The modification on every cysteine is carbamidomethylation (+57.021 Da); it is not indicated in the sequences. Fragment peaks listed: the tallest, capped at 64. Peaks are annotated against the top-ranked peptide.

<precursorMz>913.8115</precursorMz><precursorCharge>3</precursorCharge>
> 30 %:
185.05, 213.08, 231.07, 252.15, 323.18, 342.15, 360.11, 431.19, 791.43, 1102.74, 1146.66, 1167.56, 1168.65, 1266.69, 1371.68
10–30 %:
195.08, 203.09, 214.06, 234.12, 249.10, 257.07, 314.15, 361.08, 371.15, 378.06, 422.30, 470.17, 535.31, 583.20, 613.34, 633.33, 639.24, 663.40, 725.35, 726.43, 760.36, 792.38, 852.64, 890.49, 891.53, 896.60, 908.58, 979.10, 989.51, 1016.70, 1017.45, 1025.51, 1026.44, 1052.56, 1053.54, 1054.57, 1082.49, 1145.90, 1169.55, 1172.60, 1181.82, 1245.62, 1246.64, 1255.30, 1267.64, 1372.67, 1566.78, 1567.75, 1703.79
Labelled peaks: 252.15 (y2+ +PK[Label:13C(6)15N(2)]), 323.18 (y3+ +A), 422.30 (y4+ +V), 535.31 (y5+ +I), 663.40 (y6+ +Q), 791.43 (y7+ +Q), 890.49 (y8+ +V), 1053.54 (y9+ +Y), 1167.56 (y10+ +N), 1266.69 (y11+ +V), 1566.78 (y14+ +SNV), 1703.79 (y15+ +H), 852.64 (y15++), 1016.70 (y18++ +SQL), 1052.56 (y19++ +A), 1102.74 (y20++ +T), 1145.90 (y21++ +S), 1181.82 (y22++ +A), 1255.30 (y23++ +F), 231.07 (b2+ +ET), 378.06 (b3+ +F), 234.12 (y2-H2O+), 1172.60 (y22-H2O++), 213.08 (b2-H2O+), 360.11 (b3-H2O+), 431.19 (b4-H2O+), 203.09 (a2+), 361.08 (b3-H2O+ 13C), 792.38 (y7+ 13C), 1054.57 (y9+ 13C), 1168.65 (y10+ 13C), 1267.64 (y11+ 13C), 1567.75 (y14+ 13C)
Matches:
1) ETFASTASQLHSNVVNYVQQIVAPK[Label:13C(6)15N(2)]: 0.99
Formula: C115[13C]6H191N31[15N]2O39 | Mass error: +0.3 ppm | Neutral mass: 2738.413 Da | Residues the ladder does not order: E1-T2, S8-L10, S12-V14, P24-K25

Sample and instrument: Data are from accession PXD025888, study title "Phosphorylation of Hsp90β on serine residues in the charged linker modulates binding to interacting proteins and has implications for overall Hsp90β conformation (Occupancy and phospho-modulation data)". Organism: Homo sapiens. Tandem mass spectra were obtained on Orbitrap Fusion. Low-resolution MS/MS; allow 0.5 m/z on fragment masses.